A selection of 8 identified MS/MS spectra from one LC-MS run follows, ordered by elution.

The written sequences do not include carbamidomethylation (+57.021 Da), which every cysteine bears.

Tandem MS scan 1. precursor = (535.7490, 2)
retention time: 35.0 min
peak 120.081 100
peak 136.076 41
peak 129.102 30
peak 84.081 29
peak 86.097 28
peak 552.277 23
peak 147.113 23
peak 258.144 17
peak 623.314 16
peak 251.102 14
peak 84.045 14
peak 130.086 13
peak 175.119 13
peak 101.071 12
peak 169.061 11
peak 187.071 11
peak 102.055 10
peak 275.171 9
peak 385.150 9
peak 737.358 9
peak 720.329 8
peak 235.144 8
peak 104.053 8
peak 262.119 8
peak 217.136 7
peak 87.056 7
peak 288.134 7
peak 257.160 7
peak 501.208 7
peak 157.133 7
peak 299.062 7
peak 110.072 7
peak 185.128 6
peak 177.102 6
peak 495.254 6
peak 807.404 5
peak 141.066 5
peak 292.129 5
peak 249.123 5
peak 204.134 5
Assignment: EGFNAGGYQK (secure, 99%)
Mods: none; Monoisotopic mass: 1069.4829 Da; Measured neutral mass: 1069.483 Da; Residues the ladder does not order: E1-G2, G7-Y8
Labelled peaks:
m/z 84.045: immonium E-18
m/z 84.081: immonium K-17
m/z 87.056: immonium N
m/z 101.071: immonium Q
m/z 102.055: a1
m/z 120.081: immonium F
m/z 129.102: y1-18
m/z 130.086: y1-17
m/z 136.076: immonium Y
m/z 147.113: y1
m/z 169.061: b2-18
m/z 187.071: b2
m/z 257.160: y2-18
m/z 258.144: y2-17
m/z 262.119: internal FN
m/z 275.171: y2
m/z 292.129: internal YQ
m/z 495.254: y4
m/z 501.208: b5-18
m/z 552.277: y5
m/z 623.314: y6
m/z 720.329: y7-17
m/z 737.358: y7

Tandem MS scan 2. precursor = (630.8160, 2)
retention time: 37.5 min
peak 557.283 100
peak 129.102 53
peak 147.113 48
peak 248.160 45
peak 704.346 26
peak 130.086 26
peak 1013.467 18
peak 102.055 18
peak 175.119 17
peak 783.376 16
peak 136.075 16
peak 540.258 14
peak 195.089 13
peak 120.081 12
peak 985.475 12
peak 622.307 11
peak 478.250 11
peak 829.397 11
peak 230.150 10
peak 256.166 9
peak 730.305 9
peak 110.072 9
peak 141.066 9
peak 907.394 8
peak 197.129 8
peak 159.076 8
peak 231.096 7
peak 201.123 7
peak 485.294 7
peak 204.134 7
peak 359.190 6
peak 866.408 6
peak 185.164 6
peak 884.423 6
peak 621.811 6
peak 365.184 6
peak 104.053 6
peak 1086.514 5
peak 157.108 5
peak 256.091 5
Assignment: RVWDPETETK (secure, 99%)
Mods: none; Monoisotopic mass: 1259.6146 Da; Measured neutral mass: 1259.617 Da; Residues the ladder does not order: R1-D4, P5-E6
Labelled peaks:
m/z 102.055: immonium E
m/z 129.102: y1-18
m/z 130.086: y1-17
m/z 147.113: y1
m/z 230.150: y2-18
m/z 231.096: internal ET
m/z 248.160: y2
m/z 359.190: y3-18
m/z 478.250: y4
m/z 540.258: b4-17
m/z 557.283: b4
m/z 621.811: p-18^2
m/z 704.346: y6
m/z 783.376: b6
m/z 866.408: b7-18
m/z 884.423: b7
m/z 985.475: a8
m/z 1013.467: b8
m/z 1086.514: y9-18

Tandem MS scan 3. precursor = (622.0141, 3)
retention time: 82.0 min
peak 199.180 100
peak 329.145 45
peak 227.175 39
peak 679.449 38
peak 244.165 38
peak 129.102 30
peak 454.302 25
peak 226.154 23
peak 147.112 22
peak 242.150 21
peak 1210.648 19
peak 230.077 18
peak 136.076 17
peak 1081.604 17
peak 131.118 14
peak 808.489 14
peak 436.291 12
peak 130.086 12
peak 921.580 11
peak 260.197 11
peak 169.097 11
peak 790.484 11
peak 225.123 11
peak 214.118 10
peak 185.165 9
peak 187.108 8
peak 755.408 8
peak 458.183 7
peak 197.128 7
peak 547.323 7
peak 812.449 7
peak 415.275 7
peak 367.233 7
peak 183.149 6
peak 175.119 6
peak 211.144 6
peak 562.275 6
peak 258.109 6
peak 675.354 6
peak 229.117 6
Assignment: LIVNDVECIEPKPLPK (secure, 99%)
Mods: only the fixed ones; Monoisotopic mass: 1863.0176 Da; Measured neutral mass: 1863.020 Da; Residues the ladder does not order: V3-V6, P11-K12, P13-L14
Labelled peaks:
m/z 129.102: y1-18
m/z 130.086: y1-17
m/z 147.112: y1
m/z 183.149: internal PL-28
m/z 199.180: a2
m/z 211.144: internal PL
m/z 214.118: internal VN
m/z 226.154: y2-18
m/z 227.175: b2
m/z 229.117: internal VE
m/z 230.077: internal ND
m/z 244.165: y2
m/z 329.145: internal VND
m/z 436.291: y4-18
m/z 454.302: y4
m/z 679.449: y6
m/z 790.484: y7-18
m/z 808.489: y7
m/z 921.580: y8
m/z 1081.604: y9
m/z 1210.648: y10

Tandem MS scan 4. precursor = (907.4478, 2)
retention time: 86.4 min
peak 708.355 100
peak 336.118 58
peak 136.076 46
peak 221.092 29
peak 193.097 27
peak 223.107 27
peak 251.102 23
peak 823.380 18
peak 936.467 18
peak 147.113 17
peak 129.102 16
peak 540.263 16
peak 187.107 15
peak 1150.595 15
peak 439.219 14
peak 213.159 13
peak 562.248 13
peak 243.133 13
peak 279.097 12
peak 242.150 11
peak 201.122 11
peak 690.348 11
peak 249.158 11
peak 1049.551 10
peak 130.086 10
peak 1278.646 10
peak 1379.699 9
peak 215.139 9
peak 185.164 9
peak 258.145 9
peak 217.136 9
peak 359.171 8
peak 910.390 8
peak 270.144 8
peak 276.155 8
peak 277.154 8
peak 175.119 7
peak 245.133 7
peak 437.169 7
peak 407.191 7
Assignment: GYDVTGATIIDPATYEK (secure, 99%)
Mods: none; Monoisotopic mass: 1812.8782 Da; Measured neutral mass: 1812.881 Da; Residues the ladder does not order: G1-Y2, G6-A7, P12-A13
Labelled peaks:
m/z 129.102: y1-18
m/z 130.086: y1-17
m/z 136.076: immonium Y
m/z 147.113: y1
m/z 193.097: a2
m/z 201.122: internal VT
m/z 215.139: internal TI
m/z 221.092: b2
m/z 251.102: internal YD-28
m/z 258.145: y2-18
m/z 270.144: internal PAT
m/z 276.155: y2
m/z 279.097: internal YD
m/z 336.118: b3
m/z 439.219: y3
m/z 540.263: y4
m/z 562.248: internal PATYE
m/z 690.348: y13^2
m/z 708.355: y6
m/z 823.380: y7
m/z 936.467: y8
m/z 1049.551: y9
m/z 1150.595: y10
m/z 1278.646: y12
m/z 1379.699: y13

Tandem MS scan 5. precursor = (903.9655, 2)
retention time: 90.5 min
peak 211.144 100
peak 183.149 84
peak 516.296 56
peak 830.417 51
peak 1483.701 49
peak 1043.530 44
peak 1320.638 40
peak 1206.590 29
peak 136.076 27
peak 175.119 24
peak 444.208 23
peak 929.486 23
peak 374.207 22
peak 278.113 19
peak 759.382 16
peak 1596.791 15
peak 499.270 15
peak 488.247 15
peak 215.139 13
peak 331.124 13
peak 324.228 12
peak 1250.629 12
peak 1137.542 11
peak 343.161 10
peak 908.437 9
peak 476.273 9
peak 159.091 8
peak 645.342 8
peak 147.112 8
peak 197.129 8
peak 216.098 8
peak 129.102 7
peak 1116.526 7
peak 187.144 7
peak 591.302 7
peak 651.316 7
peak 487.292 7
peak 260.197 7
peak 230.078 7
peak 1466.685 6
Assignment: IPIYNYNVANEPMLR (secure, 99%)
Mods: none; Monoisotopic mass: 1805.9134 Da; Measured neutral mass: 1805.916 Da; Residues the ladder does not order: I1-P2, P12-L14
Labelled peaks:
m/z 136.076: immonium Y
m/z 175.119: y1
m/z 183.149: a2
m/z 211.144: b2
m/z 278.113: internal YN
m/z 324.228: b3
m/z 374.207: internal PIY
m/z 487.292: b4
m/z 488.247: internal PIYN
m/z 499.270: y4-17
m/z 516.296: y4
m/z 645.342: y5
m/z 651.316: internal PIYNY
m/z 759.382: y6
m/z 830.417: y7
m/z 929.486: y8
m/z 1043.530: y9
m/z 1206.590: y10
m/z 1320.638: y11
m/z 1466.685: y12-17
m/z 1483.701: y12
m/z 1596.791: y13

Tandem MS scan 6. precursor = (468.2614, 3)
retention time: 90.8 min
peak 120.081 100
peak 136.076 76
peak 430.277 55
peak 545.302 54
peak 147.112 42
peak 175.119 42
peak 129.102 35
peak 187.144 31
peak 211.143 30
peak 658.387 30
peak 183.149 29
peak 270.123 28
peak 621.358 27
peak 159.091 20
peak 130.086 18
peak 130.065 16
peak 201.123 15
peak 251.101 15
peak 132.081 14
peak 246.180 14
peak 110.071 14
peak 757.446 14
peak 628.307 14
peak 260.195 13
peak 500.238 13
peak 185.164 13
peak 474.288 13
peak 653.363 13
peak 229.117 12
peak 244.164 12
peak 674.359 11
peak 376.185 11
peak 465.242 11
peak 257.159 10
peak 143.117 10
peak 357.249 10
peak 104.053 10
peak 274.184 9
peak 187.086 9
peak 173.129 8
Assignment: GGGTPLYVIDGVVR (probable, 90%)
Mods: none; Monoisotopic mass: 1401.7616 Da; Measured neutral mass: 1401.762 Da; Residues the ladder does not order: G1-V8, G11-V12
Labelled peaks:
m/z 136.076: immonium Y
m/z 175.119: y1
m/z 257.159: y2-17
m/z 274.184: y2
m/z 430.277: y4
m/z 465.242: b6-18
m/z 545.302: y5
m/z 628.307: b7-18
m/z 658.387: y6

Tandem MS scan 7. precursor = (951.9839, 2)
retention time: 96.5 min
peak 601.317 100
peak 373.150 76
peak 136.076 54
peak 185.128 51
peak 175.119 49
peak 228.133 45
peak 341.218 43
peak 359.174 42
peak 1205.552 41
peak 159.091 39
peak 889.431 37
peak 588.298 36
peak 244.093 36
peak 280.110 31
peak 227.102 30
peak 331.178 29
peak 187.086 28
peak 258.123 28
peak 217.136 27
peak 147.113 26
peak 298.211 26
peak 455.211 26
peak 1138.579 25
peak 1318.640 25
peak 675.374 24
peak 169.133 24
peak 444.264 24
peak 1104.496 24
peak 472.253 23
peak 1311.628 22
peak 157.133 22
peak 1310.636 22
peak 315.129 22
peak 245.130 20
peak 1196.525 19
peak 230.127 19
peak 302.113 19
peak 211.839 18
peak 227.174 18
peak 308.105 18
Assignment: LMGGIILTGGGSNMPEIDK (probable, 90%)
Mods: none; Monoisotopic mass: 1901.9591 Da; Measured neutral mass: 1901.953 Da; Residues the ladder does not order: L1-M2, G9-M14, P15-D18
Labelled peaks:
m/z 147.113: y1
m/z 217.136: a2
m/z 228.133: internal GGI
m/z 245.130: b2
m/z 331.178: a4
m/z 341.218: internal GGII
m/z 359.174: b4
m/z 444.264: a5
m/z 455.211: internal PEID
m/z 472.253: b5
m/z 601.317: y5
m/z 1104.496: y11
m/z 1205.552: y12
m/z 1318.640: y13

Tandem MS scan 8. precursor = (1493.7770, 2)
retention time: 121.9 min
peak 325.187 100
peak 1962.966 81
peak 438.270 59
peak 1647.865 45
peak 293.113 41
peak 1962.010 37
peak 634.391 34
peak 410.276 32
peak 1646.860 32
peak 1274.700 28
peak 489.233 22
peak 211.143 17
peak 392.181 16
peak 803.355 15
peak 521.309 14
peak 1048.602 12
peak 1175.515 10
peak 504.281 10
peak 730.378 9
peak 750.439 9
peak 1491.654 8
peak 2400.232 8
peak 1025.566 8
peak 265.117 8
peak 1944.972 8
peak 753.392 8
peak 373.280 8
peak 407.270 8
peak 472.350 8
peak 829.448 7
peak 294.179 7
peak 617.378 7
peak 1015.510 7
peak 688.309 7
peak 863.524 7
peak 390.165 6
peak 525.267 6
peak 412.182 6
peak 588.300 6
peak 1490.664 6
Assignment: YEVPVPLNIPSMPSSTPEGQLYDVLIK (probable, 90%)
Mods: none; Monoisotopic mass: 2985.5409 Da; Measured neutral mass: 2985.539 Da; Residues the ladder does not order: Y1-E2, P6-I9, P10-M12, P13-T16, P17-E18, G19-Q20, Y22-D23, L25-K27
Labelled peaks:
m/z 265.117: a2
m/z 293.113: b2
m/z 294.179: internal PVP
m/z 325.187: internal PLN
m/z 373.280: y3
m/z 392.181: b3
m/z 412.182: internal PEGQ
m/z 438.270: internal PLNI
m/z 472.350: y4
m/z 489.233: b4
m/z 521.309: internal PVPLN
m/z 525.267: internal PEGQL
m/z 588.300: b5
m/z 634.391: internal PVPLNI
m/z 750.439: y6
m/z 863.524: y7
m/z 1025.566: b9
m/z 1048.602: y9
m/z 1274.700: y11
m/z 1646.860: y15
m/z 1647.865: y15 iso1
m/z 1944.972: y18-17

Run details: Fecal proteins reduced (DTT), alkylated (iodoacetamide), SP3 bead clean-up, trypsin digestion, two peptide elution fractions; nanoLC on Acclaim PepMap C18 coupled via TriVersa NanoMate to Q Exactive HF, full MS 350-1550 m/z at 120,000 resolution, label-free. Conditions of this sample: organism: human gut metagenome; material: feces. For digestion, trypsin was used. These spectra were measured on Q Exactive HF.